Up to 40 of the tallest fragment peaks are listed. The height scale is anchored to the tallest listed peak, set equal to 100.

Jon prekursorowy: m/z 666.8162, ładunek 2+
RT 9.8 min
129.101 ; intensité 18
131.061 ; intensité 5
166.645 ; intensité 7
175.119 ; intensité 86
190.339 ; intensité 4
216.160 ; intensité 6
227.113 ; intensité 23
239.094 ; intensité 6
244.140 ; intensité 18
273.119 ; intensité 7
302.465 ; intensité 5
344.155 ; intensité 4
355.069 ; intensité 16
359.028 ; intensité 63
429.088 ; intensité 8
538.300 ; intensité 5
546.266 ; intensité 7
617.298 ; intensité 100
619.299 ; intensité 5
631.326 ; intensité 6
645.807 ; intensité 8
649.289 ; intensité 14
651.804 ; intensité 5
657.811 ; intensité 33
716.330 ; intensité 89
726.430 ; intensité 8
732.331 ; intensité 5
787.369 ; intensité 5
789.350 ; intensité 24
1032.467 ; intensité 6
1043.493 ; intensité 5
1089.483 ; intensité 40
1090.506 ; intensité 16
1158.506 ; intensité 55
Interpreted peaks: 175.12 y_1 +R, 546.27 y_6, 617.30 y_7 +A, 732.33 y_8 +D, 789.35 y_9 +G, 1032.47 y_12 +GSV, 1089.48 y_13 +G, 244.14 b_2 +SR, 716.33 b_8, 787.37 b_9 +A, 1043.49 b_13, 1158.51 b_14 +D, 273.12 y_2-NH3, 344.16 y_3-NH3, 227.11 b_2-NH3, 657.81 precursor-H2O++
Candidate sequences:
1. SRGGSVGDAGGAADR, almost certain
Formula: C50H85N21O22; Precursor mass error: +0.0 ppm; Share of listed intensity explained: 71%; Bonds covered: 8 of 14; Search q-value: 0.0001; Protein match: vesicle-fusing ATPase (A0A7M7G6V3); Residues: 583-597; Precursor neutral mass: 1331.618 Da; Residues whose order the peaks leave open: S1-R2, G4-V6, G10-A13

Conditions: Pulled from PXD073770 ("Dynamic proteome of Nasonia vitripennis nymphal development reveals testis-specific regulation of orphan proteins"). This one is from Nasonia vitripennis. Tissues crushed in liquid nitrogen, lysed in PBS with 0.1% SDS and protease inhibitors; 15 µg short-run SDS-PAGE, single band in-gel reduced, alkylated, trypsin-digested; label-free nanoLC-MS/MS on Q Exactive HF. For digestion, trypsin was used. Acquisition was done on Q Exactive HF.